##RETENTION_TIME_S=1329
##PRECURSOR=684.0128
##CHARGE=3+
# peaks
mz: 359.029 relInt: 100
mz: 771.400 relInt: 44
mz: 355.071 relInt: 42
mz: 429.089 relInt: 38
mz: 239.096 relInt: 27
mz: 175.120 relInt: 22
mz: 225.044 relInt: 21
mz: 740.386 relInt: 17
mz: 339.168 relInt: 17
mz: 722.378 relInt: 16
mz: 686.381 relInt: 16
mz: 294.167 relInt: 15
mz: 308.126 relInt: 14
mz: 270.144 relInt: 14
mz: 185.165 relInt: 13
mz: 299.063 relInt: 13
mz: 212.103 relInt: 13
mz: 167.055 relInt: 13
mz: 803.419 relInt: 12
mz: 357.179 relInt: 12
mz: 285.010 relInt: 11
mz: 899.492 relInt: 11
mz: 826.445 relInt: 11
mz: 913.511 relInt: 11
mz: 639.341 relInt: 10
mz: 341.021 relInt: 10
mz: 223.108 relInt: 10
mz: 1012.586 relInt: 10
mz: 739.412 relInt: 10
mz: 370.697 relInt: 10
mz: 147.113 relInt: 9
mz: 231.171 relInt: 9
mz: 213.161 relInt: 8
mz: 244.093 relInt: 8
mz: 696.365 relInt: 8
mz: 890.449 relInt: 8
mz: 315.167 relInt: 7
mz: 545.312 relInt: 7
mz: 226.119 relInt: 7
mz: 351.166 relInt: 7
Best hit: HRPTFTPNVDM[Oxidation]GDHVVIV
Assignment confidence: 60%
Labelled peaks: 213.161 y2-H2O+, 231.171 y2+, 294.167 b2+, 370.697 b6++, 639.341 b5+, 722.378 b6-H2O+, 740.386 b6+

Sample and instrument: The biological source of the sample is Nitrospira moscoviensis. Sample details: strain: M-1; genome: NZ_CP011801.1; material: cells; medium: NOB mineral salts medium with nitrite; setting: membrane bioreactor, steady state; extract: membrane protein fraction (DDM solubilised). The protein sample was treated with trypsin for digestion. Instrument of acquisition: Q Exactive.